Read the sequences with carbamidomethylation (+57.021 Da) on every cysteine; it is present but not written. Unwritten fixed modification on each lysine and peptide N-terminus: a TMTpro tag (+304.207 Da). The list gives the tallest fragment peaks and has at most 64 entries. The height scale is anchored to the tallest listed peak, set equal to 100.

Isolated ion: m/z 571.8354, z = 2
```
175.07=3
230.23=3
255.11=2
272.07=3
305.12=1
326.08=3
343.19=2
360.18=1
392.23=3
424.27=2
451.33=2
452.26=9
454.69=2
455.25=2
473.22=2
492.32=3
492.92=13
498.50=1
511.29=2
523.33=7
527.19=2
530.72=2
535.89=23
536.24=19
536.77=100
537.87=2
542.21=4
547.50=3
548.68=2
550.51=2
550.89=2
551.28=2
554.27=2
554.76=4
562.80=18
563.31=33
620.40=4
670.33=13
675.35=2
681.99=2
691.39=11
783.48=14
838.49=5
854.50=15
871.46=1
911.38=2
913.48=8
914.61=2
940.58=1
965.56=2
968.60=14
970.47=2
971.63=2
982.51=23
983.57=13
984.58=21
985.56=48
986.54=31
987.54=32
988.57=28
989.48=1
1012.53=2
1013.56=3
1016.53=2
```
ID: FAFLANR (confidence 99%)
Modified residues: only the fixed ones; Error: -0.5 ppm; Explained intensity: 23%; Bonds covered: 6 of 6; Organism: Streptomyces formicae; Observed mass: 1141.656 Da
Marked peaks: 175.07 -> y1; 272.07 -> y2-17; 360.18 -> y3; 424.27 -> a1; 452.26 -> b1; 455.25 -> y4-18; 473.22 -> y4; 523.33 -> b2; 563.31 -> precursor-18^2; 620.40 -> y5; 670.33 -> b3; 691.39 -> y6; 783.48 -> b4; 854.50 -> b5; 968.60 -> b6

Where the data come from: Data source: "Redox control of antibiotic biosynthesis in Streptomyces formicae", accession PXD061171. The biological source of the sample is Streptomyces formicae. Proteolytic enzyme: trypsin. MS instrument: Orbitrap Eclipse | fragmentation: CID. Fragment m/z values are accurate only to about 0.5.